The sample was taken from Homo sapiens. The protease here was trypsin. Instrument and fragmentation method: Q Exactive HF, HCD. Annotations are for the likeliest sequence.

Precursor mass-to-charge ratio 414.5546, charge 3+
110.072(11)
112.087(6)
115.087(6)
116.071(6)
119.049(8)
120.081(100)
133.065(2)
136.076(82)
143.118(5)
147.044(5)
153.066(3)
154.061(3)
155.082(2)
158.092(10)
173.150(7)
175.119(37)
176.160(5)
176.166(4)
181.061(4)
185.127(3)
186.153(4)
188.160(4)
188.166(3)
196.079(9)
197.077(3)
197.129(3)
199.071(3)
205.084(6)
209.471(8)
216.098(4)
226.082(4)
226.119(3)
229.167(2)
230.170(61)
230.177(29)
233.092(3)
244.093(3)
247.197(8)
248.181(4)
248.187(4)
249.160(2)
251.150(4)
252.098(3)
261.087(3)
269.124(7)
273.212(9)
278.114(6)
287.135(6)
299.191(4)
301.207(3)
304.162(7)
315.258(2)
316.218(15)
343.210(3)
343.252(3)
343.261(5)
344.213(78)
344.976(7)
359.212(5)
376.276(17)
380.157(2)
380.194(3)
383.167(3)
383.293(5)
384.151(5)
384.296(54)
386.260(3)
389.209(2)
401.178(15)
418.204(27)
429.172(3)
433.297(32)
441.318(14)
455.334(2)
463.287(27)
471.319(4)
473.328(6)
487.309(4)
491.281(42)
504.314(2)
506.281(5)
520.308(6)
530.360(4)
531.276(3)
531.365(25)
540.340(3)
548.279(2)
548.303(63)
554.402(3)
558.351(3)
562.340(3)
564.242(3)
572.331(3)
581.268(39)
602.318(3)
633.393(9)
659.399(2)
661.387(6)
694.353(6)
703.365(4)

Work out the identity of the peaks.
175.119 y1
304.162 y2
418.204 y3
581.268 y4
694.353 y5
344.213 b1
491.281 b2
548.303 b3
661.387 b4
158.092 y1-NH3
287.135 y2-NH3
401.178 y3-NH3
564.242 y4-NH3
531.276 b3-NH3
316.218 a1
463.287 a2
520.308 a3
633.393 a4
216.098 internal NE-CO
226.082 internal NE-H2O
244.093 internal NE
278.114 internal YN
112.087 immonium R-NH3
120.081 immonium F
136.076 immonium Y
230.170 tag ion

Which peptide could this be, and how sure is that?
{"(+229.16)-NFGLYNER": "99%"}

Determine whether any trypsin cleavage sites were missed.
Count: 0.